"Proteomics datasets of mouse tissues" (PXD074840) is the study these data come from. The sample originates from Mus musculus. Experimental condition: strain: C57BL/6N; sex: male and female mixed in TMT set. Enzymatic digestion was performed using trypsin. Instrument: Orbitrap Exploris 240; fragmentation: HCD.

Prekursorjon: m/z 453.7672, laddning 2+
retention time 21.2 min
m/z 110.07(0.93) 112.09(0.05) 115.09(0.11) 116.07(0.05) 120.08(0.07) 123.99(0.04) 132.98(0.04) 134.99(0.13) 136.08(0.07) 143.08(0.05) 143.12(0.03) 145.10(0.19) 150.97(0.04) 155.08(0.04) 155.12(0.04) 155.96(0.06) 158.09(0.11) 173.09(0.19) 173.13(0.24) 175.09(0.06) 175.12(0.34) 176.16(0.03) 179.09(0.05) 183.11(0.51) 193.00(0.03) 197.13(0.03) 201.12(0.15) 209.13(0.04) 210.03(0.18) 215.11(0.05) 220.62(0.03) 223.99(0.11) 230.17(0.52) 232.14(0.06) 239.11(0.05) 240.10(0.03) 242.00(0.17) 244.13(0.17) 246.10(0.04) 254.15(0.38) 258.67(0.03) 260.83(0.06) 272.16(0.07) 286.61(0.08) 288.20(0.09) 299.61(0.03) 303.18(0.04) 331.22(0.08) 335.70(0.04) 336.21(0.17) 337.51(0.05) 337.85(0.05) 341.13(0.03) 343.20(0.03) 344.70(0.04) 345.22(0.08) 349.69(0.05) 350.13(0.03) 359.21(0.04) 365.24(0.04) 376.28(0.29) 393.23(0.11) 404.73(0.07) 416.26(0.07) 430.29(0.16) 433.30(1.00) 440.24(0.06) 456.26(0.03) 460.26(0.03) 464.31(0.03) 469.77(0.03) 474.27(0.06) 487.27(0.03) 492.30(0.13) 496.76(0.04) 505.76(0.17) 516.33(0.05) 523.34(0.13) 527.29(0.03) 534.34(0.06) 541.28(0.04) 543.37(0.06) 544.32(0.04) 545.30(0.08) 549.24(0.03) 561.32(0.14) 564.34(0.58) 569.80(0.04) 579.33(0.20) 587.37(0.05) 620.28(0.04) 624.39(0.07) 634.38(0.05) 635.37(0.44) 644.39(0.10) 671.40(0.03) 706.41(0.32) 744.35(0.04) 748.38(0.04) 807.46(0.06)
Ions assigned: y1 +K(+229.16) (376.28), y2 +G (433.30), y3 +M (564.34), y4 +A (635.37), y5 +A (706.41), y6 +T (807.46), b2 +VT (201.12), b3 +A (272.16), b4 +A (343.20), b2-H2O (183.11), b3-H2O (254.15), a2 (173.13), int(TAA) (244.13), tag ion (230.17)
Proposed sequence: VTAAMGK(+229.16) (99%)
Elemental formula: C36[13C]4H72N9[15N]O11S | Monoisotopic mass: 905.5207 Da | Cleavages seen: 6 of 6 | Measured neutral mass: 905.520 Da | Stretches of unproven order: none